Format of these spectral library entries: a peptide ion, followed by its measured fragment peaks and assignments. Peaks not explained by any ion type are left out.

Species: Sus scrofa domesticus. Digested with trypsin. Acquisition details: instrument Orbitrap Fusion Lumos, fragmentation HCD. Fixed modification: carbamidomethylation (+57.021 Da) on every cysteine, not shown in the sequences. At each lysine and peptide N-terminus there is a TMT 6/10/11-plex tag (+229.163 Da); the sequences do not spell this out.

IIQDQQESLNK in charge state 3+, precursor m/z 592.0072
<pre>
(230.170, 100) whole tag
(240.097, 7) internal QE-H2O
(244.092, 11) internal QD
(258.108, 4) internal QE
(315.259, 21) a1
(343.254, 57) b1
(376.275, 46) y1
(428.343, 5) a2
(456.338, 56) b2
(473.292, 10) y2-NH3
(490.318, 45) y2
(556.401, 5) a3
(584.396, 36) b3
(603.402, 14) y3
(682.397, 6) b4-NH3
(690.434, 23) y4
(699.422, 48) b4
(799.485, 5) a5
(801.464, 4) y5-H2O
(809.471, 6) b5-H2O
(819.475, 8) y5
(827.480, 13) b5
</pre>
Probability: 0.99